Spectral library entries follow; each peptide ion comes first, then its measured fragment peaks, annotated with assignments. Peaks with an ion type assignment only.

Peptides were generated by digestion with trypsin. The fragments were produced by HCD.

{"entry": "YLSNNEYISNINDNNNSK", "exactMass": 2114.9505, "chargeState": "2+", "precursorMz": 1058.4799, "mz_array": [249.16,277.15,576.27,805.34,867.34,918.43,1032.45,1119.50,1232.59,1395.66,1524.71], "intensity_array": [0.48,0.24,0.19,0.60,0.20,0.21,0.40,1.00,0.64,0.47,0.28], "ann": ["a2","b2","y5","y7","b7-NH3","y8","y9","y10","y11","y12","y13"]}
Match probability: 99%

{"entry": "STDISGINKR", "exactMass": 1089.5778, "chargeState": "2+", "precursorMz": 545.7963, "mz_array": [161.09,175.12,304.12,587.37,674.39,902.50], "intensity_array": [0.29,0.29,0.25,0.27,1.00,0.48], "ann": ["a2","y1","b3","y5","y6","y8"]}
Match probability: 99%